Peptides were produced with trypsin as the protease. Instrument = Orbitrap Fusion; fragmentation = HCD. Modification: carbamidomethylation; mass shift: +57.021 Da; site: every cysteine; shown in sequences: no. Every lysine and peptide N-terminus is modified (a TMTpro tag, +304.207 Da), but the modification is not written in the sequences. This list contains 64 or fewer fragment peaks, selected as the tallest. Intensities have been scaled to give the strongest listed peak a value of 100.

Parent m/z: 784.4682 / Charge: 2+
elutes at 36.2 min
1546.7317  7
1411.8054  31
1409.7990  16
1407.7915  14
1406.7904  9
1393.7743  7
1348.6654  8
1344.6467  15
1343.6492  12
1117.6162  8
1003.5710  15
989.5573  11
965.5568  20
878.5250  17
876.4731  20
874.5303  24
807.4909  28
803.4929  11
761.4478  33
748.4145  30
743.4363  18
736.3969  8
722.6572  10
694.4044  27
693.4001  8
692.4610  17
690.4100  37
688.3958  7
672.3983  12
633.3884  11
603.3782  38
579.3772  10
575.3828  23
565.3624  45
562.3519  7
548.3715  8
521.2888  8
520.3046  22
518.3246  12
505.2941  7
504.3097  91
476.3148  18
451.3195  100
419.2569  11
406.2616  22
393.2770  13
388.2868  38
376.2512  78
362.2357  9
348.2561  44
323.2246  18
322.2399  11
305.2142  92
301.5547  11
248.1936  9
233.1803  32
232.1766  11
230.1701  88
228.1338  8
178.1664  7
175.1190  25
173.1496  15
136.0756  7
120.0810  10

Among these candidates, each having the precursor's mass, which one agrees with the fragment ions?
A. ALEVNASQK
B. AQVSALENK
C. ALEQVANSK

Answer: B
Count of matched b and y ions: 5 for A, 14 for B and 3 for C.

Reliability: confident
Peak labels: 451.3195 y1 | 305.2142 cleaved tag | 504.3097 b2 | 376.2512 b1 | 565.3624 y2 | 348.2561 a1 | 603.3782 b3 | 690.4100 b4 | 761.4478 b5 | 807.4909 y4 | 694.4044 y3 | 874.5303 b6 | 575.3828 a3 | 965.5568 y6 | 743.4363 b5-H2O | 476.3148 a2 | 878.5250 y5 | 1003.5710 b7 | 672.3983 b4-H2O | 1117.6162 b8 | 228.1338 internal QV